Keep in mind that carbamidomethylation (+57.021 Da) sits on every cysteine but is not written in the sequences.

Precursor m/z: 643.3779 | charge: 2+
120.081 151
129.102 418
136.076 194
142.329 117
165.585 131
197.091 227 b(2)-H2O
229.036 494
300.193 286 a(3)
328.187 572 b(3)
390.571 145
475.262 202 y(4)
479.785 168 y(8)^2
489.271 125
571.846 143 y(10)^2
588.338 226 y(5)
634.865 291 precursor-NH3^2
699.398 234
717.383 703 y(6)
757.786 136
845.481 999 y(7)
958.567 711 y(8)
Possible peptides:
  [Acetyl]-TAIIKEIVSRN, probability 0.99
Modifications: acetylation on the N-terminus
Monoisotopic mass: 1284.7402 Da
Precursor mass error: +0.9 ppm
Explained intensity: 68%
Bond coverage: 6 of 10
From protein: Phosphatidylinositol 3,4,5-trisphosphate 3-phosphatase and dual-specificity protein phosphatase PTEN (PTEN, P60484)
Organism: Homo sapiens

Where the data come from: In terms of species, the sample is from Homo sapiens. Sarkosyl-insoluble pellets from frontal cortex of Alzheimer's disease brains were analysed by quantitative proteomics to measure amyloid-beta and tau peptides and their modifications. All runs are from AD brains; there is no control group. Conditions of this sample: material: frontal cortex; clinical group: Alzheimer's disease. Digest: Lys-N. The peptide ions were fragmented by HCD; the mass spectrometer was Orbitrap Eclipse.